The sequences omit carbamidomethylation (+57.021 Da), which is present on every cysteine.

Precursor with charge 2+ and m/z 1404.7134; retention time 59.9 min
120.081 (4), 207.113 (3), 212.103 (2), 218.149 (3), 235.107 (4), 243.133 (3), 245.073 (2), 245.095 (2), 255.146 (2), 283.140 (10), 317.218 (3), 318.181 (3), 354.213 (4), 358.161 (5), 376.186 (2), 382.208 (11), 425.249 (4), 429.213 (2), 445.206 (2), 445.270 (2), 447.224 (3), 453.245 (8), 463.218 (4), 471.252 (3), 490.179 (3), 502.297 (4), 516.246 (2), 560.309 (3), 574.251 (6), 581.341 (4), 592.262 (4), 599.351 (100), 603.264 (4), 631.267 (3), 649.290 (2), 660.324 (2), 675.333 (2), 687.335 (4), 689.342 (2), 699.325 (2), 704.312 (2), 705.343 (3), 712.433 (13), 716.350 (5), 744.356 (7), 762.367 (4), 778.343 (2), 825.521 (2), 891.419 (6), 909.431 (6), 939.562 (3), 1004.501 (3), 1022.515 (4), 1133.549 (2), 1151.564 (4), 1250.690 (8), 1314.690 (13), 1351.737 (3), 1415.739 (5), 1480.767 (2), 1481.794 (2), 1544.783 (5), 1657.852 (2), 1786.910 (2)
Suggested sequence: SFLDELGFLEIETPMM[+15.9949]NIIPGGAVAK, 60% / SFLDELGFLEIETPM[+15.9949]MNIIPGGAVAK, 40%
The fragments leave the site open.
From protein: Lysine--tRNA ligase (KARS1, Q15046)
Location: 256-281
Protein's organism: Homo sapiens
Observed mass: 2807.412 Da
Peak labels for the leading candidate:
- immonium F, 120.081
- a2, 207.113
- int(PGG), 212.103
- y2, 218.149
- b2, 235.107
- int(EL), 243.133
- int(PGGA), 283.140
- y3, 317.218
- int(LGF), 318.181
- int(LDE), 358.161
- int(FLD), 376.186
- int(PGGAV), 382.208
- b4-H2O, 445.206
- int(ELGF), 447.224
- int(PGGAVA), 453.245
- b4, 463.218
- int(PMM[+15.9949]N), 490.179
- y6, 502.297
- b5-H2O, 574.251
- b5, 592.262
- y7, 599.351
- int(PMM[+15.9949]NI), 603.264
- b6-H2O, 687.335
- b6, 705.343
- y8, 712.433
- int(PMM[+15.9949]NII), 716.350
- b7-H2O, 744.356
- b7, 762.367
- y9, 825.521
- b8-H2O, 891.419
- b8, 909.431
- y10, 939.562
- b9-H2O, 1004.501
- b9, 1022.515
- b10-H2O, 1133.549
- b10, 1151.564
- y13-CH4SO, 1250.690
- y13, 1314.690
- y14-CH4SO, 1351.737
- y14, 1415.739
- y15, 1544.783
- y16, 1657.852
- y17, 1786.910

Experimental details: The specimen is from Homo sapiens. Proteins were proteolysed with trypsin. Fragmentation = HCD.